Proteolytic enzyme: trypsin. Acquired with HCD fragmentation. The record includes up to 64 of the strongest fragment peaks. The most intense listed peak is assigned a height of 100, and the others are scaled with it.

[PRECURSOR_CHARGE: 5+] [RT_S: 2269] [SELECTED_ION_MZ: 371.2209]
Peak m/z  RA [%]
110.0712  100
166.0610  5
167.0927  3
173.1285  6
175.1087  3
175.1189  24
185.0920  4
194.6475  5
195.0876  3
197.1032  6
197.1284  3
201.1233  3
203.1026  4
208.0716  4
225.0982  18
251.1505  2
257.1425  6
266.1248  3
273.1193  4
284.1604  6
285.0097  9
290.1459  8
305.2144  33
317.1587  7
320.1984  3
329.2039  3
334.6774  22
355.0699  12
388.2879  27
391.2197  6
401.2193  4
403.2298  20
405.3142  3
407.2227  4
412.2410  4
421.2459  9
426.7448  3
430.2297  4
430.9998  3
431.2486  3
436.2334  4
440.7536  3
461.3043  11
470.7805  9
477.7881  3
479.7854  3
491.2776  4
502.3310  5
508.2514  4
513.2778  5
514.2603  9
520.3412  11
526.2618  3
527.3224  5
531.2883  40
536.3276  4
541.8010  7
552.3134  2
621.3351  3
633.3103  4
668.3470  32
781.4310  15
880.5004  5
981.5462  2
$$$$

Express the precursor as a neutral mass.
The m/z less the proton mass (1.00728), all multiplied by 5, is 1851.068 Da.

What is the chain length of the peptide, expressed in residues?
13 amino acid residues.

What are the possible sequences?
LK[TMTpro]SHTTVIHQLDR
Chance of being right: 0.99

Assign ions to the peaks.
110.0712: Imm-H | 173.1285: internal TV-CO | 175.1087: internal TT-CO | 175.1189: y1 | 185.0920: internal TT-H2O | 197.1032: internal SH-CO | 201.1233: internal TV | 203.1026: internal TT | 225.0982: internal SH | 251.1505: internal IH | 257.1425: y4-H2O^2 | 266.1248: internal HQ | 273.1193: y2-NH3 | 290.1459: y2 | 305.2144: tag ion | 334.6774: y5^2 | 391.2197: y6^2 | 403.2298: y3 | 407.2227: y10^3 | 436.2334: y11^3 | 440.7536: y7^2 | 477.7881: b6-H2O^2 | 491.2776: y8^2 | 502.3310: internal K[TMTpro]S-H2O | 513.2778: y4-H2O | 514.2603: y4-NH3 | 520.3412: internal K[TMTpro]S | 527.3224: b7-H2O^2 | 531.2883: y4 | 536.3276: b7^2 | 541.8010: y9^2 | 668.3470: y5 | 781.4310: y6 | 880.5004: y7 | 981.5462: y8

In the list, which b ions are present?
b7.

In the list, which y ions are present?
y1, y2, y3, y4, y5, y6, y7, y8, y9, y10 and y11.

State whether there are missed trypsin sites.
The chain stayed uncut after K2, which makes 1.